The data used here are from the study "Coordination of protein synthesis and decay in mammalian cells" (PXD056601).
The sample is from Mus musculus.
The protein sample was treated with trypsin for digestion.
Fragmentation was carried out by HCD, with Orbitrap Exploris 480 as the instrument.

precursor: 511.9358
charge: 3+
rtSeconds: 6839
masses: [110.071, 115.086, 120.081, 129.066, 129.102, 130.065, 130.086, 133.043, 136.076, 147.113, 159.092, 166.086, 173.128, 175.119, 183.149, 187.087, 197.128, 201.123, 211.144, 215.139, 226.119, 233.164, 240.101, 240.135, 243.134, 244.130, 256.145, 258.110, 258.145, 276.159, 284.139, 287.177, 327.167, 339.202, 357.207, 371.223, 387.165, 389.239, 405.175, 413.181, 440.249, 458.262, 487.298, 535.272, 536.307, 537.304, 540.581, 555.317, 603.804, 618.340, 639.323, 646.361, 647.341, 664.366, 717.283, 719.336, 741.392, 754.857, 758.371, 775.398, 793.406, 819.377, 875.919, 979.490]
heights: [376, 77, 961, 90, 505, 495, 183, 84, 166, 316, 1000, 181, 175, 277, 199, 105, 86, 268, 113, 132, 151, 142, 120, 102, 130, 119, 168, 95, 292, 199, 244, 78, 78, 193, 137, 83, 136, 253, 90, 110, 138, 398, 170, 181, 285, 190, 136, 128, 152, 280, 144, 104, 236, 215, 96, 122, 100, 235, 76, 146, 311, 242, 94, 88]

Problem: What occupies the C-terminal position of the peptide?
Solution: Lysine, K.

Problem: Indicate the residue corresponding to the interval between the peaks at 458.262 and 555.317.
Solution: They sit 97.055 apart, and that matches proline (P) (residue mass 97.053).

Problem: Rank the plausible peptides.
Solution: DKLTPWEQFLEK
Confidence: secure, 99%

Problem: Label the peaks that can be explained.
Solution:
  120.081 imm. F
  129.102 y1-H2O
  130.086 y1-NH3
  147.113 y1
  159.092 imm. W
  197.128 internal LT-H2O
  215.139 internal LT
  226.119 b2-H2O
  243.134 internal LE
  244.130 b2
  256.145 internal PW-CO
  258.110 internal EQ
  258.145 y2-H2O
  276.159 y2
  284.139 internal PW
  339.202 b3-H2O
  387.165 internal EQF-H2O
  389.239 y3
  405.175 internal EQF
  413.181 internal PWE
  440.249 b4-H2O
  458.262 b4
  536.307 y4
  537.304 b5-H2O
  555.317 b5
  646.361 y5-H2O
  647.341 y5-NH3
  664.366 y5
  741.392 b6
  775.398 y6-H2O
  793.406 y6
  979.490 y7

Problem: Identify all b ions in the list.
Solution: b2, b4, b5 and b6.

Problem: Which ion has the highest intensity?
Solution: That's imm. W at m/z 159.092, in other words the immonium ion of tryptophan.